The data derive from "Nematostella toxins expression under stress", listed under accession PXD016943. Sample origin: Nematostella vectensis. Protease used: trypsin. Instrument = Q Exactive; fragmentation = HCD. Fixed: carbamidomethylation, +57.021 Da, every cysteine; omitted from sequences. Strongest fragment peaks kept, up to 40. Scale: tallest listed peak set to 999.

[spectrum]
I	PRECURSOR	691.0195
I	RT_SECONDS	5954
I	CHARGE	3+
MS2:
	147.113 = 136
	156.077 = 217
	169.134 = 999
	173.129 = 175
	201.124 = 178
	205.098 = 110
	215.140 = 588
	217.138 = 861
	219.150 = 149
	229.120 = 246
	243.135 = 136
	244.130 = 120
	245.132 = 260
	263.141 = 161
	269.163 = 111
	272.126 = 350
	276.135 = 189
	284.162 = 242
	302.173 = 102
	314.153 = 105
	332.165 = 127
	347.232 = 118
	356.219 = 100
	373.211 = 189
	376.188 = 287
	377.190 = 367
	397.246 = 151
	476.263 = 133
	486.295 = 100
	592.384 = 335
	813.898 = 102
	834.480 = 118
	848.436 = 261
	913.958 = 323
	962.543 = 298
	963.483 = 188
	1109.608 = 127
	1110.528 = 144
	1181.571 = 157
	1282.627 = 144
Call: LMSLTDKTAFDSGDELSIK
How sure: 0.99
Chemical formula: C89H147N21O33S; Explained intensity: 33%; Protein: Histidine kinase/HSP90-like ATPase domain-containing protein (NEMVEDRAFT_v1g181671, A7RT97); Taxon: Nematostella vectensis; Order not shown by the fragments: L1-M2, T5-K7, F10-D11, S12-L16, S17-I18
Assignments: [(147.113, "y1"), (217.138, "a2"), (245.132, "b2"), (284.162, "internal SLT-H2O"), (302.173, "internal SLT"), (314.153, "b3-H2O"), (332.165, "b3"), (347.232, "y3"), (813.898, "y15^2"), (848.436, "y8"), (913.958, "y17^2"), (1110.528, "y10"), (1181.571, "y11"), (1282.627, "y12")]